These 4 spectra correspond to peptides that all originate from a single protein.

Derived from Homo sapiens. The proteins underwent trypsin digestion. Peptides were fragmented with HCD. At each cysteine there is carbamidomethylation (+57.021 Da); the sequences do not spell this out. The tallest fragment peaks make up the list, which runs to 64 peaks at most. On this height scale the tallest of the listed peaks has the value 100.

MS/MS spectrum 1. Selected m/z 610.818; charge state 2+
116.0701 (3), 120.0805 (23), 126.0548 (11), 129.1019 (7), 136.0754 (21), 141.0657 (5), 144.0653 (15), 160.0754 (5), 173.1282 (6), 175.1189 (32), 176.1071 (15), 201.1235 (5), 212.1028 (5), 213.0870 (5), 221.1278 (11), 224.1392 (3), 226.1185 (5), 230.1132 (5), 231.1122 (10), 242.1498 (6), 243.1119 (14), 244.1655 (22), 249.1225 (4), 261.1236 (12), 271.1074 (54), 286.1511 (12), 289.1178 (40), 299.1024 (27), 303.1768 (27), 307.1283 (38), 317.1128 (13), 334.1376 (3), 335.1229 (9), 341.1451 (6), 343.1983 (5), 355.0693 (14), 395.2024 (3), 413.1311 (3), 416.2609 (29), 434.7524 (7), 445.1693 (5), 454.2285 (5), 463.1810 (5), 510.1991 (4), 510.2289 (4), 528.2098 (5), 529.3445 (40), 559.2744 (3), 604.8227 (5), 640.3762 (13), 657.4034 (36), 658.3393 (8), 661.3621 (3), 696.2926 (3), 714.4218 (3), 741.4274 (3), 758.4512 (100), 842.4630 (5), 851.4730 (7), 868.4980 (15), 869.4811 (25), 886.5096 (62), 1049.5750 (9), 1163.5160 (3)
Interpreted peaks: 175.1189 -> y1 +R | 303.1768 -> y2 +Q | 416.2609 -> y3 +I | 529.3445 -> y4 +L | 657.4034 -> y5 +Q | 758.4512 -> y6 +T | 886.5096 -> y7 +Q | 1049.5750 -> y8 +Y | 335.1229 -> b2 +(ac)-EY | 463.1810 -> b3 +Q | 286.1511 -> y2-NH3 | 640.3762 -> y5-NH3 | 741.4274 -> y6-NH3 | 868.4980 -> y7-H2O | 869.4811 -> y7-NH3 | 434.7524 -> y7-H2O++ | 317.1128 -> b2-H2O | 445.1693 -> b3-H2O | 144.0653 -> a1 | 307.1283 -> a2 | 212.1028 -> QT-H2O internal | 230.1132 -> QT internal | 242.1498 -> QL internal | 343.1983 -> TQL internal | 136.0754 -> immonium Y
Candidate sequences:
  (ac)-EYQTQLIQR 99%

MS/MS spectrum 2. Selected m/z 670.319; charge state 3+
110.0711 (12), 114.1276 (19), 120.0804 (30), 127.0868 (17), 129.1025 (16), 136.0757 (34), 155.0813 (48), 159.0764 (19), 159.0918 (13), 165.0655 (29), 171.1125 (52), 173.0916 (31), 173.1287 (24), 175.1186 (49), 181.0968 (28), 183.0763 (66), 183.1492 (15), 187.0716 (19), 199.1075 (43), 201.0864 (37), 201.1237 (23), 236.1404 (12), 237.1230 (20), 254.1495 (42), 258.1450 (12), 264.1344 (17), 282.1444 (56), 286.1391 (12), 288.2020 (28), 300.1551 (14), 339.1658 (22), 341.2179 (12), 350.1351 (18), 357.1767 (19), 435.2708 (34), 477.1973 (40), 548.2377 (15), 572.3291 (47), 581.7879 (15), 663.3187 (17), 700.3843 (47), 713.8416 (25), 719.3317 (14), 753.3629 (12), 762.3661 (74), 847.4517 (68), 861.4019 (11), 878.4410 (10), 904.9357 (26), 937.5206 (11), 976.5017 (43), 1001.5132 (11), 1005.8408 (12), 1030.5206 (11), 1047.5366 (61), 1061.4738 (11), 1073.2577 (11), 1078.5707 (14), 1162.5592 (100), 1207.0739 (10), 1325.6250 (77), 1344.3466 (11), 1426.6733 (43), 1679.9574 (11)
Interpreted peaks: 175.1186 -> y1 +R | 288.2020 -> y2 +L | 435.2708 -> y3 +F | 572.3291 -> y4 +H | 700.3843 -> y5 +Q | 847.4517 -> y6 +F | 976.5017 -> y7 +E | 1047.5366 -> y8 +A | 1162.5592 -> y9 +D | 581.7879 -> y9++ | 1325.6250 -> y10 +Y | 663.3187 -> y10++ | 1426.6733 -> y11 +T | 713.8416 -> y11++ | 762.3661 -> y12++ +P | 904.9357 -> y15++ +VGE | 201.0864 -> b2 +(ac)-GT | 300.1551 -> b3 +V | 357.1767 -> b4 +G | 1030.5206 -> y8-NH3 | 753.3629 -> y12-H2O++ | 183.0763 -> b2-H2O | 282.1444 -> b3-H2O | 339.1658 -> b4-H2O | 173.0916 -> a2 | 159.0764 -> GE-CO internal | 171.1125 -> PT-CO internal | 173.1287 -> TV-CO internal | 181.0968 -> PT-H2O internal | 187.0716 -> GE internal | 199.1075 -> PT internal | 201.1237 -> TV internal | 258.1450 -> TVG internal | 286.1391 -> VGE internal | 350.1351 -> YDA internal | 477.1973 -> PTYD internal | 548.2377 -> PTYDA internal | 110.0711 -> immonium H | 120.0804 -> immonium F | 136.0757 -> immonium Y
Candidate sequences:
  (ac)-GTVGEPTYDAEFQHFLR 99%

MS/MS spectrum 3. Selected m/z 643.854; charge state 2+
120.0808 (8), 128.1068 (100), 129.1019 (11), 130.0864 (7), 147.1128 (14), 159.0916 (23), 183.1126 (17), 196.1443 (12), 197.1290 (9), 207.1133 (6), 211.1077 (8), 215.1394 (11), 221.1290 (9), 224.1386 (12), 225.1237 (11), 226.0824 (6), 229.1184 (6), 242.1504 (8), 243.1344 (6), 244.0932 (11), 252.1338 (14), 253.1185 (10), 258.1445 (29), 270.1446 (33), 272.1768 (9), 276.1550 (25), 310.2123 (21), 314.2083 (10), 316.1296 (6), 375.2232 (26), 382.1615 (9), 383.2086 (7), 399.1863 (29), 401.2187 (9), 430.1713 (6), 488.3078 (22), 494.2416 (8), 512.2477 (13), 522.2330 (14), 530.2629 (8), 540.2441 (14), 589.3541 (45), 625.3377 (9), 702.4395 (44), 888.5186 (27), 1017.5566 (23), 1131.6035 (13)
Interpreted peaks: 147.1128 -> y1 +K | 276.1550 -> y2 +E | 375.2232 -> y3 +V | 488.3078 -> y4 +L | 589.3541 -> y5 +T | 702.4395 -> y6 +L | 888.5186 -> y7 +W | 1017.5566 -> y8 +E | 1131.6035 -> y9 +N | 270.1446 -> b2 +(ac)-IN | 399.1863 -> b3 +E | 129.1019 -> y1-H2O | 130.0864 -> y1-NH3 | 258.1445 -> y2-H2O | 252.1338 -> b2-H2O | 253.1185 -> b2-NH3 | 382.1615 -> b3-NH3 | 128.1068 -> a1 | 242.1504 -> a2 | 197.1290 -> LT-H2O internal | 211.1077 -> VE-H2O internal | 215.1394 -> LT internal | 226.0824 -> NE-H2O internal | 229.1184 -> VE internal | 244.0932 -> NE internal | 314.2083 -> TLV internal | 316.1296 -> EW internal | 383.2086 -> WLT-H2O internal | 401.2187 -> WLT internal | 430.1713 -> NEW internal | 530.2629 -> EWLT internal | 159.0916 -> immonium W
Candidate sequences:
  (ac)-INEWLTLVEK 99%

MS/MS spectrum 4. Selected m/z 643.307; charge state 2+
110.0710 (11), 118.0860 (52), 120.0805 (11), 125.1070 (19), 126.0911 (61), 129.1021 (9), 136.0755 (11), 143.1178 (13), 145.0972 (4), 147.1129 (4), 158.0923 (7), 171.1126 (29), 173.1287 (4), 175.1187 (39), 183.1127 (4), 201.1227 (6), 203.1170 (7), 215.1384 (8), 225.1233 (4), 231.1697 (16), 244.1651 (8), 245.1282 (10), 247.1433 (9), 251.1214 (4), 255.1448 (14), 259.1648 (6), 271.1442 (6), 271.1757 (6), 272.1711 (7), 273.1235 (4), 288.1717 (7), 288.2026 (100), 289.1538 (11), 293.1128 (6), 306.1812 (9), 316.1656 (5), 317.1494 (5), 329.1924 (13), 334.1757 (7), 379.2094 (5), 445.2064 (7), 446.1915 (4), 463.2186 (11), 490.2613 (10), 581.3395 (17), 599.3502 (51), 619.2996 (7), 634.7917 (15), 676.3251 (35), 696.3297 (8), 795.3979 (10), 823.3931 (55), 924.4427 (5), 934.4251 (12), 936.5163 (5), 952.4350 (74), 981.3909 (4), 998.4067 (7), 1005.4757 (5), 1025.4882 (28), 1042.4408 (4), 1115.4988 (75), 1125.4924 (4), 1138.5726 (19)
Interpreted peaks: 175.1187 -> y1 +R | 288.2026 -> y2 +L | 490.2613 -> y4 +SD | 619.2996 -> y5 +E | 676.3251 -> y6 +G | 823.3931 -> y7 +F | 952.4350 -> y8 +E | 1115.4988 -> y9 +Y | 171.1126 -> b1 +(ac)-K | 334.1757 -> b2 +Y | 463.2186 -> b3 +E | 998.4067 -> b8 | 158.0923 -> y1-NH3 | 271.1757 -> y2-NH3 | 934.4251 -> y8-H2O | 316.1656 -> b2-H2O | 317.1494 -> b2-NH3 | 445.2064 -> b3-H2O | 446.1915 -> b3-NH3 | 981.3909 -> b8-NH3 | 143.1178 -> a1 | 306.1812 -> a2 | 634.7917 -> prec-NH3++ | 293.1128 -> YE internal | 120.0805 -> immonium F | 136.0755 -> immonium Y
Candidate sequences:
  (ac)-KYEFGESDLR 99%

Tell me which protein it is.
Cytoplasmic dynein 1 heavy chain 1 (DYNC1H1, Q14204).